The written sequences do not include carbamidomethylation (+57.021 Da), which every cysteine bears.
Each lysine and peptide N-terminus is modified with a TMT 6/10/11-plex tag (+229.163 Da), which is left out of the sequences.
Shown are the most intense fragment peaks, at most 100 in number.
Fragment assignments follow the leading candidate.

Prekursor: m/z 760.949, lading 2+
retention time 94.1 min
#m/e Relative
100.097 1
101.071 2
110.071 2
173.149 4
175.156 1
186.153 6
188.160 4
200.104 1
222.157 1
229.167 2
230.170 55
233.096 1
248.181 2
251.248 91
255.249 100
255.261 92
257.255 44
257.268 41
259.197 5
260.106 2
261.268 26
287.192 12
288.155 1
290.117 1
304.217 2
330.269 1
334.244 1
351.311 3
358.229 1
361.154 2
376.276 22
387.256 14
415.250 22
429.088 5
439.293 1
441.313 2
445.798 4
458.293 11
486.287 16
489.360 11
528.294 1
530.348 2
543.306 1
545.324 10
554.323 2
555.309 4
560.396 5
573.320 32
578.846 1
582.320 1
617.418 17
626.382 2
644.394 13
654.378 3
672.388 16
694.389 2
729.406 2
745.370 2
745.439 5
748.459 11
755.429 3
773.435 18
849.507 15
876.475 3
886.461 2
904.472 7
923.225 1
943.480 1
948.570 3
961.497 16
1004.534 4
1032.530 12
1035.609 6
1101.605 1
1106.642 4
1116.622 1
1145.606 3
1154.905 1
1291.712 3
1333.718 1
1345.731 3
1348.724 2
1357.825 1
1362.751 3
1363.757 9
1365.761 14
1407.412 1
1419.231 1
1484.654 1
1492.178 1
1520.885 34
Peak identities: 101.071 [imm Q], 230.170 [tag ion], 259.197 [a1], 260.106 [int. MGA], 287.192 [b1], 288.155 [int. SVT], 290.117 [int. TMG], 361.154 [int. TMGA], 376.276 [y1], 387.256 [a2], 415.250 [b2], 458.293 [a3], 486.287 [b3], 489.360 [y2], 545.324 [a4], 555.309 [b4-H2O], 560.396 [y3], 573.320 [b4], 617.418 [y4], 644.394 [a5], 654.378 [b5-H2O], 672.388 [b5], 745.439 [a6], 748.459 [y5], 755.429 [b6-H2O], 773.435 [b6], 849.507 [y6], 876.475 [a7], 886.461 [b7-H2O], 904.472 [b7], 943.480 [b8-H2O], 948.570 [y7], 961.497 [b8], 1004.534 [a9], 1032.530 [b9], 1035.609 [y8], 1106.642 [y9], 1520.885 [precursor]
Match: GQASVTMGALK - 99%
Modifications: only the fixed ones; Chemical formula: C60[13C]8H119N15[15N]2O19S; Monoisotopic mass: 1519.8798 Da; Matched intensity: 46%; Bonds covered: 10 of 10; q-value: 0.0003; Organism: Cyprinodon variegatus; Measured neutral mass: 1519.883 Da; Order not shown by the fragments: none

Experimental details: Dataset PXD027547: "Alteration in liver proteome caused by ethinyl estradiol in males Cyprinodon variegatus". The sample material stems from Cyprinodon variegatus. Digestion: trypsin. Data acquired on LTQ Orbitrap Elite.